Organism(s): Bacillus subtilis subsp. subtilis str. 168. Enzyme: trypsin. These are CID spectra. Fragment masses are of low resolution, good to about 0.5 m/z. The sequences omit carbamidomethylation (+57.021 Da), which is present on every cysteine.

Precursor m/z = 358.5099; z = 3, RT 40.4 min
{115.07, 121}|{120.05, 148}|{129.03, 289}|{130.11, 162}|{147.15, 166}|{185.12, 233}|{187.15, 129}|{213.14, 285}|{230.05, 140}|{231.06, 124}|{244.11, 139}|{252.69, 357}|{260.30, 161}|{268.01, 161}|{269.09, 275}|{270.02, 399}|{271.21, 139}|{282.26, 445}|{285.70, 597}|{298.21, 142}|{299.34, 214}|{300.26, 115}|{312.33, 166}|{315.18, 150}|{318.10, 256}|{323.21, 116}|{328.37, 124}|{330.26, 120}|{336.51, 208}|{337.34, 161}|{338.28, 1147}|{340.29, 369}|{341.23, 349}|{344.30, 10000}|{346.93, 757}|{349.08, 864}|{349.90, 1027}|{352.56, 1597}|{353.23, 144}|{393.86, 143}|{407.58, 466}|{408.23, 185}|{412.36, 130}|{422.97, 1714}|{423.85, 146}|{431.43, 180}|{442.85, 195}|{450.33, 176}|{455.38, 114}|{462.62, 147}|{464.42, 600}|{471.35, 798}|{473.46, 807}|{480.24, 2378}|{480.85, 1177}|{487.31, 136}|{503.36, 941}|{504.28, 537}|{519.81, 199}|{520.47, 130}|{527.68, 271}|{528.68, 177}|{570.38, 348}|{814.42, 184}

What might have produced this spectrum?
(+43.01)-ADHHFYLK - 0.85; none of these - 0.15

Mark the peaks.
252.69 (b4²⁺), 285.70 (y4²⁺), 349.08 (b3-H2O), 352.56 (prec-H2O³⁺), 422.97 (y6²⁺), 464.42 (b7²⁺), 471.35 (y7-H2O²⁺), 480.24 (y7²⁺), 570.38 (y4)

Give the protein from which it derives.
Uncharacterized protein YmaD (ymaD, O31790), residues 2 to 9.

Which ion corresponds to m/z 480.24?
The peak at m/z 480.24 belongs to y7²⁺, i.e. the last 7 residues (DHHFYLK), charge 2+.

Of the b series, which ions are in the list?
b4 and b7.

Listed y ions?
y4, y6 and y7.